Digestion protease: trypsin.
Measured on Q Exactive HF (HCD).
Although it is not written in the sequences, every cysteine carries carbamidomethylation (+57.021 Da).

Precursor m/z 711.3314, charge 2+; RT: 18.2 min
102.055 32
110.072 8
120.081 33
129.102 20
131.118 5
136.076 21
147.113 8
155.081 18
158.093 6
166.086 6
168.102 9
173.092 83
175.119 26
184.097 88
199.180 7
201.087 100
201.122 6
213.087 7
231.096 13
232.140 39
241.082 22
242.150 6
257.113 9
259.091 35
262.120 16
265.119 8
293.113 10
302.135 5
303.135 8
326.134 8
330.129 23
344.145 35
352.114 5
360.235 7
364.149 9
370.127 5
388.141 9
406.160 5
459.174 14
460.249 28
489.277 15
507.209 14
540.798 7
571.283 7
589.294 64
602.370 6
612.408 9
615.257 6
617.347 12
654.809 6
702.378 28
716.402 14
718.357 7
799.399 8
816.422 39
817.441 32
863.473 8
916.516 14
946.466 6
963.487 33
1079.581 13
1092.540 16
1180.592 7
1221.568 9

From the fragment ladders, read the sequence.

From precursor m/z 711.3314 and charge 2+, the neutral mass comes to 1420.648 Da.

For the y series, read from the C-terminus and start from water plus a proton (19.018):
y1 175.119: +156.101 = R
y2 232.140: +57.021 = G
y 460.249: +228.109 = a gap that could be D + L/I, or E + V, or M + P
y 589.294: +129.045 = E
y 702.378: +113.084 = L/I
y 816.422: +114.044 = N
y 963.487: +147.065 = F
y 1092.540: +129.053 = E
y 1221.568: +129.028 = E
From the final y ion to the full peptide (MH+): 200.09 = a gap that could be A + E

Here is the b series, read from the N-terminus and starting from a proton (1.007):
b2 201.087: +200.080 = a gap that could be A + E
b3 330.129: +129.042 = E
b4 459.174: +129.045 = E

These steps get as far as {200.080}EEFNLE{228.109}GR, leaving the gaps open. Read L as L or I.

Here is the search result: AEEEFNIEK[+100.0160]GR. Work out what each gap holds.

200.080 Da is AE, whose residues add up to 200.080.
228.109 Da is K[+100.0160], whose residues add up to 228.111.
Peptide mass: 1420.647 Da (calculated).

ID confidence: firm
Peak labels: 102.055 imm E, 120.081 imm F, 158.093 y(1)-NH3, 173.092 a(2), 175.119 y(1), 201.087 b(2), 231.096 internal EE-CO, 232.140 y(2), 241.082 internal EE-H2O, 259.091 internal EE, 262.120 internal FN, 302.135 a(3), 330.129 b(3), 406.160 internal EEF, 459.174 b(4), 460.249 y(3), 571.283 y(4)-H2O, 589.294 y(4), 702.378 y(5), 799.399 y(6)-NH3, 816.422 y(6), 946.466 y(7)-NH3, 963.487 y(7), 1092.540 y(8), 1221.568 y(9)